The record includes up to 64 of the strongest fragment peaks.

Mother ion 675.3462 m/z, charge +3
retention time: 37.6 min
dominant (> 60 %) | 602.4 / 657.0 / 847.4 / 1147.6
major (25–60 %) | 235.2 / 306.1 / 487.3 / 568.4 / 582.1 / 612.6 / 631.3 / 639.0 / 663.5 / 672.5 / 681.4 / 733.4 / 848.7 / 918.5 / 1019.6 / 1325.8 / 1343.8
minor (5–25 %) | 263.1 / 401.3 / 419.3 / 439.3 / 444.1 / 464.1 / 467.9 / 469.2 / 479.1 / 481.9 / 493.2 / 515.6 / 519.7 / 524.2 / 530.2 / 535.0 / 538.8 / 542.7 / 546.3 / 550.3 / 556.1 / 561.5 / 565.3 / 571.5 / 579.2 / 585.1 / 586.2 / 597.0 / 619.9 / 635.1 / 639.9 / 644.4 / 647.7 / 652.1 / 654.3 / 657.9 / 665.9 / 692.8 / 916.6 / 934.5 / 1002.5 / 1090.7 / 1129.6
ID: VYSFALPVGATANMDGAAIR (high, 99%)
Modifications: none | Monoisotopic mass: 2023.0197 Da | Backbone bonds with an ion: 11 of 19 | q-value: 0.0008 | Order taken from the database: V1-Y2, S3-A5, P7-V8, G16-R20
Peak annotations: 235.2 = a2+, 263.1 = b2+, 487.3 = y5+, 550.3 = b5-H2O+, 565.3 = y12-H2O++, 568.4 = b5+, 602.4 = y6+, 663.5 = y14-H2O++ or b6-H2O+, 672.5 = y14++, 681.4 = b6+, 733.4 = y7+, 847.4 = y8+, 916.6 = b9-H2O+ or b19-H2O++, 918.5 = y9+, 934.5 = b9+, 1002.5 = y10-NH3+, 1019.6 = y10+, 1090.7 = y11+, 1129.6 = y12-H2O+, 1147.6 = y12+, 1343.8 = y14+

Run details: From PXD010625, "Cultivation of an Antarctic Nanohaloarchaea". The sample: run type: fraction series; organism: Candidatus Nanohaloarchaeum antarcticus with Halorubrum lacusprofundi (enrichment co-culture); material: cells (whole cell protein extract); extract: SDS-PAGE gel slice, in-gel trypsin digest; fraction: gel slice 175-315 kDa. enzyme=trypsin. Measurements were performed with Orbitrap Fusion Lumos as the instrument. Low-resolution MS/MS; allow 0.5 m/z on fragment masses.